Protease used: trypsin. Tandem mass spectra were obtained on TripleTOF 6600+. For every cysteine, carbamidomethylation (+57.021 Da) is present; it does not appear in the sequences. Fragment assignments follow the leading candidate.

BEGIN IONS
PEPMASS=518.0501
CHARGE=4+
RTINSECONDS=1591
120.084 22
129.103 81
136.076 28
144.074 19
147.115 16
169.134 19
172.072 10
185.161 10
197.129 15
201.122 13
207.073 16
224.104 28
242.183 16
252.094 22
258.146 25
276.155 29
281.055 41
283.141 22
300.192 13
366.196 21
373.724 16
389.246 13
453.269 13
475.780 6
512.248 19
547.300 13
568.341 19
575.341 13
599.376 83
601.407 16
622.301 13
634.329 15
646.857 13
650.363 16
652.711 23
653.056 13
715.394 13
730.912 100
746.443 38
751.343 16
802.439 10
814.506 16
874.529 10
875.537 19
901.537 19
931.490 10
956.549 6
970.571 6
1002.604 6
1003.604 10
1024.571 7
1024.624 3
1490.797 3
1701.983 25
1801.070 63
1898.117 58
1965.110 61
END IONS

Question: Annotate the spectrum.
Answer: 147.115 y1 | 276.155 y2 | 389.246 y3 | 599.376 y5 | 300.192 y5(2+) | 746.443 y6 | 373.724 y6(2+) | 874.529 y7 | 1002.604 y8 | 575.341 y9(2+) | 730.912 y12(2+) | 1701.983 y14 | 1801.070 y15 | 1898.117 y16 | 172.072 b2 | 129.103 y1-H2O | 258.146 y2-H2O | 252.094 b3-NH3 | 144.074 a2 | 169.134 int. PV-CO | 197.129 int. PV | 453.269 int. PLIE | 120.084 imm(F)

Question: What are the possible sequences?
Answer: NGPVLKPDVFQKFPLIEK
ID confidence: 0.99
Also possible: n/a

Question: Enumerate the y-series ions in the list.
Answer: y1, y2, y3, y5, y6, y7, y8, y9, y12, y14, y15 and y16.

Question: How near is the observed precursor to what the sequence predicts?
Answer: Calculated m/z: 518.0503; error: -0.4 ppm.

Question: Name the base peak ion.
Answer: Peak m/z 730.912 -> y12(2+): the last 12 residues (PDVFQKFPLIEK), charge 2+.

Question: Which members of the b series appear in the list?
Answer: b2.